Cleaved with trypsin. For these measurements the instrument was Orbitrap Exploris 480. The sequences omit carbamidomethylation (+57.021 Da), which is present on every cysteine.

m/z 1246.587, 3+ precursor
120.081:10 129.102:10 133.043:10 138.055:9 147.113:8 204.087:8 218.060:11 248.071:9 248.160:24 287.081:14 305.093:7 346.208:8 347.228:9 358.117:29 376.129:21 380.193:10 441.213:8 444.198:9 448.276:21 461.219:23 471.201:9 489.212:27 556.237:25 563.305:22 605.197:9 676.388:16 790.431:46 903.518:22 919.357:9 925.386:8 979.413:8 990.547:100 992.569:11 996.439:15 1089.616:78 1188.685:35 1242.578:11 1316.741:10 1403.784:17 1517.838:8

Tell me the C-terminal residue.
K, that is, lysine.

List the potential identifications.
- GCSALPTQNDGPSQAFVSCDQNSQVVSLNLDTVTK [99%]

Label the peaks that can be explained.
120.081 -> F immonium; 129.102 -> y1-H2O+; 133.043 -> C(cam) immonium; 147.113 -> y1+; 218.060 -> b2+; 248.071 -> int(CS); 248.160 -> y2+; 287.081 -> b3-H2O+; 305.093 -> b3+; 347.228 -> y3+; 358.117 -> b4-H2O+; 376.129 -> b4+; 448.276 -> y4+; 461.219 -> a5+; 471.201 -> b5-H2O+; 489.212 -> b5+; 556.237 -> int(PTQND); 563.305 -> y5+; 676.388 -> y6+; 790.431 -> y7+; 903.518 -> y8+; 990.547 -> y9+; 1089.616 -> y10+; 1188.685 -> y11+; 1316.741 -> y12+; 1403.784 -> y13+